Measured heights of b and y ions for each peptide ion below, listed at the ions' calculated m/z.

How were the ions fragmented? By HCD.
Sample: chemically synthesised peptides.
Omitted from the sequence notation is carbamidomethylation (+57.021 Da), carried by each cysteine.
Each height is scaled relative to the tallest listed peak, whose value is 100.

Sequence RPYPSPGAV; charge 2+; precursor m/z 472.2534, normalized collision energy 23
118.086 40 y1
189.123 21 y2
254.161 25 b2
343.198 52 y4
378.195 36 b7++
413.714 52 b8++
417.224 11 b3
527.282 8 y6
601.309 71 b5
690.346 11 y7
755.383 85 b7
826.421 100 b8

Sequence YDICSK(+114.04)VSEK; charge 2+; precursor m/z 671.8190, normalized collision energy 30
147.113 14 y1
276.155 5 y2
279.098 57 b2
363.187 30 y3
392.182 13 b3
462.256 18 y4
476.232 19 y7++
532.774 33 y8++
590.287 12 y9++
704.394 12 y5
791.426 67 y6
881.382 4 b6
951.456 100 y7
980.451 4 b7
1064.541 35 y8
1179.567 21 y9

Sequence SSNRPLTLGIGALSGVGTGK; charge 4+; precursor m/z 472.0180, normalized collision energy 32
147.113 14 y1
175.071 12 b2
204.134 10 y2
223.111 2 b4++
259.650 2 y6++
271.638 8 b5++
303.166 6 y7++
305.182 4 y3
328.180 6 b6++
362.203 20 y4
378.704 14 b7++
435.246 12 b8++
445.215 22 b4
461.272 8 y5
463.756 63 b9++
518.293 20 y6
520.298 22 b10++
548.809 88 b11++
584.328 41 b12++
605.325 24 y7
640.870 2 b13++
655.352 31 b6
718.409 6 y8
756.400 37 b7
846.468 2 y10
869.484 18 b8
926.505 100 b9
1039.589 6 b10
1096.611 22 b11
1167.648 33 b12

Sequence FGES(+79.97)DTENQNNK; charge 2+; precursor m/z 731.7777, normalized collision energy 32
147.113 33 y1
205.097 100 b2
261.156 56 y2
334.140 32 b3
375.199 76 y3
503.257 39 y4
617.300 95 y5
746.343 73 y6
847.390 81 y7
962.417 37 y8
1129.416 15 y9

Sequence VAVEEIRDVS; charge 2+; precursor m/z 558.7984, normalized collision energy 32
106.050 3 y1
171.113 56 b2
270.181 9 b3
456.743 4 b8++
473.746 3 y8++
476.246 9 y4
528.266 3 b5
589.330 28 y5
718.373 55 y6
847.416 100 y7
912.479 18 b8
946.484 78 y8
1011.547 2 b9
1017.521 38 y9

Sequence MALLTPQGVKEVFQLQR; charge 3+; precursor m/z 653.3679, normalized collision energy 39
175.119 54 y1
203.085 100 b2
303.178 10 y2
316.169 31 b3
416.262 11 y3
524.301 8 y8++
544.320 18 y4
602.346 8 y10++
666.375 6 y11++
691.389 34 y5
714.902 91 y12++
765.425 29 y13++
790.457 38 y6
919.500 57 y7
1047.595 55 y8
1146.663 15 y9
1203.684 55 y10
1331.743 14 y11
1428.796 29 y12

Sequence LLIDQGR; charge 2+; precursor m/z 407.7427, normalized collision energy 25
227.175 27 b2
232.140 1 y2
294.659 4 y5++
351.201 2 y6++
360.199 18 y3
475.226 30 y4
588.310 100 y5
701.394 17 y6

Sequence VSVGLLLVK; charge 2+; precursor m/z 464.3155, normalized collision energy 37
147.113 44 y1
187.108 77 b2
246.181 53 y2
343.198 1 b4
359.265 60 y3
456.282 3 b5
472.349 36 y4
569.366 3 b6
585.433 12 y5
642.455 100 y6
682.450 3 b7
741.523 45 y7
828.555 59 y8